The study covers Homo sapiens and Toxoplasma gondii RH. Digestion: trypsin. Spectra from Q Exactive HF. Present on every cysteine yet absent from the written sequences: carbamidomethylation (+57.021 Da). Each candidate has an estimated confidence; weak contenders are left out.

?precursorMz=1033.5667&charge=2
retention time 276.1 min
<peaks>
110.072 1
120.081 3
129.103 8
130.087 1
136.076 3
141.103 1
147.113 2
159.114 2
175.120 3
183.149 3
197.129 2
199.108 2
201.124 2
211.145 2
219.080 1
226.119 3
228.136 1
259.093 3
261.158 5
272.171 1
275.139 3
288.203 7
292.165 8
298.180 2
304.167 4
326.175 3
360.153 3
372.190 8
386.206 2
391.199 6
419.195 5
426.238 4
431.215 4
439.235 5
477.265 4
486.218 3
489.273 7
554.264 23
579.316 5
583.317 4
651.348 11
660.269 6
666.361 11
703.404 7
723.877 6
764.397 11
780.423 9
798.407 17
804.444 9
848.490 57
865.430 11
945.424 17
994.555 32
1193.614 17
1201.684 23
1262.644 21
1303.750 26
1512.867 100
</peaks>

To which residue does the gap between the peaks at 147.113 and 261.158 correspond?
The separation is 114.045, consistent with asparagine (N) at residue mass 114.043.

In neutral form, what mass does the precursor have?
2065.119 Da, i.e. (m/z − 1.00728) × 2.

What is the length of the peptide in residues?
The peptide has 18 residues.

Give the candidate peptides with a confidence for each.
YKFDPLTGNLLTTLVENK, very strong

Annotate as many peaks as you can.
120.08 [imm F], 129.10 [y1-H2O], 130.09 [y1-NH3], 136.08 [imm Y], 147.11 [y1], 183.15 [internal PL-CO], 211.15 [internal PL], 228.14 [internal NL], 261.16 [y2], 275.14 [b2-NH3], 292.17 [b2], 372.19 [y3-H2O], 386.21 [internal LTGN], 391.20 [internal KFD], 439.24 [b3], 489.27 [y4], 554.26 [b4], 703.40 [y6], 723.88 [b13-H2O++], 764.40 [b6], 780.42 [b14-H2O++], 804.44 [y7], 865.43 [b7], 1201.68 [y11], 1512.87 [y14]

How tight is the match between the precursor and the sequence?
By calculation the m/z is 1033.5621, which means an error of +4.5 ppm.